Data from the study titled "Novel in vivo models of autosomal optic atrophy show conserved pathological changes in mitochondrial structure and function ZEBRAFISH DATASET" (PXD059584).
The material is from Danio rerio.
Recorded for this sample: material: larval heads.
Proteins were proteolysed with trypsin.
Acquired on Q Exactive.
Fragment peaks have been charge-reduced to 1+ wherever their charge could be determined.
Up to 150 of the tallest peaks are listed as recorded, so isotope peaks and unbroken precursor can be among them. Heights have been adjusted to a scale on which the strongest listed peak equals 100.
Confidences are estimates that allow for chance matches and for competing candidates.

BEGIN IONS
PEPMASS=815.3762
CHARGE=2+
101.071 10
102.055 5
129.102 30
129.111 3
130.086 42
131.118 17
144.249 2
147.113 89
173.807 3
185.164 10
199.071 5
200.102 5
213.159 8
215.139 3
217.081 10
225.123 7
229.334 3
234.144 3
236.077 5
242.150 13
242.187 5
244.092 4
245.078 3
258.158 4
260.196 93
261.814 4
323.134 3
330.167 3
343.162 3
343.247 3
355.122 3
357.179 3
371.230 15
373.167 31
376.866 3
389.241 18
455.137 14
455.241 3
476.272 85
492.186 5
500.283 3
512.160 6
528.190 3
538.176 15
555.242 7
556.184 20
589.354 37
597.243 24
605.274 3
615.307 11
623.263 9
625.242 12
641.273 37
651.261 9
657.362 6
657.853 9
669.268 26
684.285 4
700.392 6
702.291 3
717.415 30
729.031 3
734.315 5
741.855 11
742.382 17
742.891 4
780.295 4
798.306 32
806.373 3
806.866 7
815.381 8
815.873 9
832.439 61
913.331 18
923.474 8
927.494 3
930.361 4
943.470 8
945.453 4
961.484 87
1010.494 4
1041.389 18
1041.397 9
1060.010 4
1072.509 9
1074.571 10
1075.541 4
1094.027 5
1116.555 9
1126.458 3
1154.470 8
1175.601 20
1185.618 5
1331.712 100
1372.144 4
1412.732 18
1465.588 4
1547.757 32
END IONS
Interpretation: M(ox)C(triox)RTLEDQLSEIK
Confidence: fairly confident, 90%
Close rivals: none found
PTMs: oxidation on M1 and trioxidation on C2 | Chemical formula: C64H112N18O27S2 | Calculated monoisotopic mass: 1628.7386 Da | Mass error: -0.4 ppm | Matched intensity: 74% | Backbone bonds with an ion: 12 of 12
Assigned peaks: 101.07 Q immonium; 102.06 E immonium; 129.10 y1-H2O; 130.09 y1-NH3; 147.11 y1; 199.07 internal-SE-H2O; 215.14 internal-TL; 217.08 internal-SE; 242.15 internal-QL; 242.19 y2-H2O; 244.09 internal-DQ; 245.08 internal-ED; 258.16 internal-RT; 260.20 y2; 330.17 internal-LSE; 357.18 internal-DQL; 371.23 y3-H2O; 389.24 y3; 455.14 b3; 476.27 y4; 492.19 b4-CH4SO; 500.28 internal-RTLE; 528.19 a4; 538.18 b4-H2O; 556.18 b4; 589.35 y5; 605.27 b5-CH4SO; 641.27 a5; 651.26 b5-H2O; 657.36 y11-H2O++; 657.85 y11-NH3++; 669.27 b5; 700.39 y6-NH3; 717.42 y6; 734.32 b6-CH4SO; 741.86 y12++; 780.30 b6-H2O; 798.31 b6; 806.37 precursor-H2O++; 806.87 precursor-NH3++; 815.38 precursor++; 832.44 y7; 913.33 b7; 943.47 y8-H2O; 961.48 y8; 1041.40 b8; 1074.57 y9; 1154.47 b9; 1175.60 y10; 1331.71 y11